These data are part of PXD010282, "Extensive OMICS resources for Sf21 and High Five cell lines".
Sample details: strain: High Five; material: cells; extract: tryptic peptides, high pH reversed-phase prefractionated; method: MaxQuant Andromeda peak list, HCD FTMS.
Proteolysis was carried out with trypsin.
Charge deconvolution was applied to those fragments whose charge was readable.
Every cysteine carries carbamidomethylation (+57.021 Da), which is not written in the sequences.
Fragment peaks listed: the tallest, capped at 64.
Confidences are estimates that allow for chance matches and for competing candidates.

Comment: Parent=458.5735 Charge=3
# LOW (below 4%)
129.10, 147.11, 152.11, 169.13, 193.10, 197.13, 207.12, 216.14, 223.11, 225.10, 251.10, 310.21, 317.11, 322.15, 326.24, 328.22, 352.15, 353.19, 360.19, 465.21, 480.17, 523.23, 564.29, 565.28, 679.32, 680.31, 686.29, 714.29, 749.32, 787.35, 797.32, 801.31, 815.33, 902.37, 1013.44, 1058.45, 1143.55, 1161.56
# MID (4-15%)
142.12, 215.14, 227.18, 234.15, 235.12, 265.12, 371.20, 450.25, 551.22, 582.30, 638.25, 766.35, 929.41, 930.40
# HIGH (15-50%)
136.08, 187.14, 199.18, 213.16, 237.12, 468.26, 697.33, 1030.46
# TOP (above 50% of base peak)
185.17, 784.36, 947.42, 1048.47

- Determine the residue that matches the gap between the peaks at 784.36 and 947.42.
  Taking the difference yields 163.06, in agreement with tyrosine (Y), residue mass 163.06.

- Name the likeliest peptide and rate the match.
  #1 VLITYSDNPHSK, confident, 99%

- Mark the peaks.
  y7 784.36, y8 947.42, y9 1048.47, a2 185.17, internal-TY-28 237.12, y4 468.26, b2 213.16, imm(Y) 136.08, internal-IT-28 187.14, y6 697.33, y9-18 1030.46, internal-LI-28 199.18, y5 582.30, internal-IT 215.14, y7-18 766.35, y3 371.20, y8-17 930.40, internal-TY 265.12, y2 234.15, internal-PH 235.12, y4-18 450.25, internal-LI 227.18, y8-18 929.41, internal-IT-18 197.13, y10-18 1143.55, internal-YS-28 223.11, internal-LIT 328.22, internal-PH-28 207.12, y5-17 565.28, y1 147.11, internal-PHS 322.15, y3-18 353.19, internal-YS 251.10, internal-SDN 317.11, y8-18(2+) 465.21, y1-18 129.10, internal-LIT-18 310.21, y5-18 564.29, internal-YSDN 480.17, y10 1161.56, internal-HS 225.10, y6-17 680.31, y6-18 679.32, internal-TYS 352.15, b3 326.24

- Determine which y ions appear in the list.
  y1, y2, y3, y4, y5, y6, y7, y8, y9 and y10.

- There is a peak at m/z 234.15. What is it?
  The peak at m/z 234.15 belongs to y2, i.e. the last 2 residues (SK), charge 1+.

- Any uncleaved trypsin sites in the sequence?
  There are none.